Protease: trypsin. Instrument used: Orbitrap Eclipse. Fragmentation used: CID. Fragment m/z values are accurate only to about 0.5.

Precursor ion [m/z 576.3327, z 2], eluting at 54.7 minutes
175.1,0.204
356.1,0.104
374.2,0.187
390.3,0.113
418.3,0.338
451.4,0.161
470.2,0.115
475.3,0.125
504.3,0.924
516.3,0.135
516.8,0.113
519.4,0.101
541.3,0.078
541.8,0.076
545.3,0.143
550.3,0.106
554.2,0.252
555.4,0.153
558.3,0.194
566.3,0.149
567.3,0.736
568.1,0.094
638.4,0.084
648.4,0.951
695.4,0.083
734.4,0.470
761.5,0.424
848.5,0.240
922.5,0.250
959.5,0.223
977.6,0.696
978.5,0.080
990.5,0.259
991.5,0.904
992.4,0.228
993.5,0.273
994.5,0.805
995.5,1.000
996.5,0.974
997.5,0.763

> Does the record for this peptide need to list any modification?
Yes, the peptide has a TMTpro tag on the N-terminus.

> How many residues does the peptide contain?
Number of residues: 7.

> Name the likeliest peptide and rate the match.
(tmtpro)-ITEISER
Est. probability: 0.99
Other candidates: none close

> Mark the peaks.
175.1 y1, 374.2 y3-17, 390.3 a1, 418.3 b1, 504.3 y4, 519.4 b2, 567.3 precursor-18(2+), 648.4 b3, 734.4 y6, 761.5 b4, 848.5 b5, 959.5 b6-18, 977.6 b6, 978.5 b6 isotope

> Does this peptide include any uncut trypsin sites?
None were missed.

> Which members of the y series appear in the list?
y1, y4 and y6.